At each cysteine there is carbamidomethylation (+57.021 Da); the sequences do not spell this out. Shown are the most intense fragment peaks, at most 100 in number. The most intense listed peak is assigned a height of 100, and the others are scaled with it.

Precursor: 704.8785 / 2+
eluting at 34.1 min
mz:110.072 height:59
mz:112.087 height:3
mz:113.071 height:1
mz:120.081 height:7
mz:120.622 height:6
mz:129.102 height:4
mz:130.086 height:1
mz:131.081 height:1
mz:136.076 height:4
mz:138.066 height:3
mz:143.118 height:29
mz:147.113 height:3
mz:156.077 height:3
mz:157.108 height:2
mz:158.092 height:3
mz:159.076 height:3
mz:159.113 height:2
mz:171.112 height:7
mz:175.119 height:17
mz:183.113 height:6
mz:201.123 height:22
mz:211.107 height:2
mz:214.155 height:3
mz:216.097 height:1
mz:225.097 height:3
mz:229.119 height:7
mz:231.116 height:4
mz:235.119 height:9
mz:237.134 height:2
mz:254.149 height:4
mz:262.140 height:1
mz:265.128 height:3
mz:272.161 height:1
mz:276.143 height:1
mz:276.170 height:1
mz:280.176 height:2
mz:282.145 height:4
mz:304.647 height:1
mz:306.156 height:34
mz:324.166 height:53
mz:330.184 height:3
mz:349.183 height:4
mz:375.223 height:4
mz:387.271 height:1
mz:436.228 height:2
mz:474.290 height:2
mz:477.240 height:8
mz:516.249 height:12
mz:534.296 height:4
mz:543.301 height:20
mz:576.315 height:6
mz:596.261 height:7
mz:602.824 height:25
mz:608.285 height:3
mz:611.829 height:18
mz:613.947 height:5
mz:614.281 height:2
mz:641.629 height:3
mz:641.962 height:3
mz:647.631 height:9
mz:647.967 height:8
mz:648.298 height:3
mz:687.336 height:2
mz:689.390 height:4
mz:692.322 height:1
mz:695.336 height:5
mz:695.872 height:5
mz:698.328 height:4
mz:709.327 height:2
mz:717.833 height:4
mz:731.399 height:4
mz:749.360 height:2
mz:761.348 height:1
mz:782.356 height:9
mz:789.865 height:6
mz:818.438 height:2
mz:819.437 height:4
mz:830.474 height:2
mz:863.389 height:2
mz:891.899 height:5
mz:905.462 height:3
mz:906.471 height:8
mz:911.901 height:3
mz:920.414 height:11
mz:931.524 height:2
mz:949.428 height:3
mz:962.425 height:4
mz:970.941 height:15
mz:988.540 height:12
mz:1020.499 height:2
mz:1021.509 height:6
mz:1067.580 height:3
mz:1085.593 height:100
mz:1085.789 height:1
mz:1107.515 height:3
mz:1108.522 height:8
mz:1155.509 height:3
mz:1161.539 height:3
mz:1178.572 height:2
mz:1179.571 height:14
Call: SVHPGTVQSELVR (confident)
Chemical formula: C60H101N19O20; Calculated monoisotopic mass: 1407.7470 Da; Precursor mass error: -3.2 ppm; Explained intensity: 55%; Bond coverage: 8 of 12; Termini: one end was not made by the enzyme
Labelled peaks: 110.07 (immonium H), 112.09 (immonium R-17), 131.08 (internal GT-28), 157.11 (y1-18), 158.09 (y1-17), 159.08 (internal GT), 159.11 (a2), 175.12 (y1), 183.11 (internal TV-18), 201.12 (internal TV), 216.10 (internal QS), 235.12 (internal HP), 237.13 (internal VH), 306.16 (b3-18), 324.17 (b3), 387.27 (y3), 534.30 (y10-18^2), 543.30 (y10^2), 602.82 (y11-18^2), 611.83 (y11^2), 695.87 (precursor-18^2), 731.40 (y6), 830.47 (y7), 931.52 (y8), 988.54 (y9), 1067.58 (y10-18), 1085.59 (y10)

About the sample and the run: This sample is of Homo sapiens origin. Label-free proteomic comparison of the two craniopharyngioma subtypes, adamantinomatous (ACP) and papillary (PCP), using frozen tumor tissue. Six ACP and six PCP tumors were each analysed by single-run LC-MS/MS to find subtype-associated protein changes. Sample details: material: tumor tissue; clinical group: adamantinomatous craniopharyngioma. Proteins were proteolysed with trypsin. MS instrument: Q Exactive Plus | fragmentation: HCD.